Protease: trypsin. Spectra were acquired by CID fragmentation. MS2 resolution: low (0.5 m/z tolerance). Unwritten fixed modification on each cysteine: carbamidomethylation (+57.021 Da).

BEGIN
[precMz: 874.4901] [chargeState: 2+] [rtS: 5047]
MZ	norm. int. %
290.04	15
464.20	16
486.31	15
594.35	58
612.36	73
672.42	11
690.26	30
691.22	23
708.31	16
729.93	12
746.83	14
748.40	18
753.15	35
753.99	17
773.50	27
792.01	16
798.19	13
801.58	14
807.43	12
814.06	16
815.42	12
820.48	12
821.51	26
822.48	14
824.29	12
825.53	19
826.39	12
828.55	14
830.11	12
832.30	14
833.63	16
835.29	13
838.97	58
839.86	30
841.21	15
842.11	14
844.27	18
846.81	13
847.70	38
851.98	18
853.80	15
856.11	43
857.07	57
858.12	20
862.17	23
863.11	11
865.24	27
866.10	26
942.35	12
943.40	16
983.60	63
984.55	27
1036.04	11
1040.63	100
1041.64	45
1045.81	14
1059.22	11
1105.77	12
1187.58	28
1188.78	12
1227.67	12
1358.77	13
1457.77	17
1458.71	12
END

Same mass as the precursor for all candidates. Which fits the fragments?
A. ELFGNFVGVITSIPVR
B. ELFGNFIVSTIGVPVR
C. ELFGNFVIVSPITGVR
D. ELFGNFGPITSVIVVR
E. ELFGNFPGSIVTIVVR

The answer is D. The b and y ions that match come to 8 for A, 9 for B, 8 for C, 11 for D and 9 for E.

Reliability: confident, 99%
Peaks accounted for:
mz,ion
486.31,y4
672.42,y6
773.50,y7
983.60,y9
1040.63,y10
1187.58,y11
594.35,y11++
1358.77,y13
708.31,b6
690.26,b6-H2O
748.40,b7-NH3
1457.77,b14-NH3
984.55,y9 iso1
1041.64,y10 iso1
1188.78,y11 iso1
1458.71,b14-NH3 iso1